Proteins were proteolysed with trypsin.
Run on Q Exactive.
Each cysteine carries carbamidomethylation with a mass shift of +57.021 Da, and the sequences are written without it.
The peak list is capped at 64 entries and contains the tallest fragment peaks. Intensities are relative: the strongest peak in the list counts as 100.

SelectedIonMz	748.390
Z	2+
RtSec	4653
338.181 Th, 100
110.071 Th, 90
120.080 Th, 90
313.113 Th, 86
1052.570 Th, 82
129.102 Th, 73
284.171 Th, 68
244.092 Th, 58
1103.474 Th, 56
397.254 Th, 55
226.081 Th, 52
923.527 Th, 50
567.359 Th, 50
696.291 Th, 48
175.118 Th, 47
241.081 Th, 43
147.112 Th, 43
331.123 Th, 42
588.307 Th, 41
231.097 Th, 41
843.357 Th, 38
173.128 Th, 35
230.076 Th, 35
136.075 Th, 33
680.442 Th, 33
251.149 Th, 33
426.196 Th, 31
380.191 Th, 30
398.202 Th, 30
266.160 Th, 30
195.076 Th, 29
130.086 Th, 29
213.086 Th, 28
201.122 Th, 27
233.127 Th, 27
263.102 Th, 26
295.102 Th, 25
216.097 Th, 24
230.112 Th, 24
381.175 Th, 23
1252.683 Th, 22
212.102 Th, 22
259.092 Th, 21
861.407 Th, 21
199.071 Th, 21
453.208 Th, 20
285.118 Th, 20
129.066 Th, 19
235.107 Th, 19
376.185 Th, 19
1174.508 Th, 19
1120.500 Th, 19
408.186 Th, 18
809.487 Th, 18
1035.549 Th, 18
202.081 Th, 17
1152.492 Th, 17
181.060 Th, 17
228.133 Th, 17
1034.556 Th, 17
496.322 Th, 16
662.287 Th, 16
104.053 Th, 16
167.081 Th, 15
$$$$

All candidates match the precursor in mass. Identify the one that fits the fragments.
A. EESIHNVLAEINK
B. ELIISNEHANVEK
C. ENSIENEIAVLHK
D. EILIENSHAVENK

Option C: ENSIENEIAVLHK. For the b and y ions, the match counts are 2 for A, 1 for B, 12 for C and 1 for D.

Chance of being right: 0.99
What each peak is: 110.071: imm H, 313.113: b3-H2O, 1052.570: y9, 129.102: y1-H2O, 284.171: y2, 244.092: b2, 397.254: y3, 226.081: b2-H2O, 923.527: y8, 567.359: y5, 147.112: y1, 331.123: b3, 680.442: y6, 426.196: b4-H2O, 266.160: y2-H2O, 130.086: y1-NH3, 216.097: a2, 1252.683: y11, 809.487: y7, 1035.549: y9-NH3, 1034.556: y9-H2O, 496.322: y4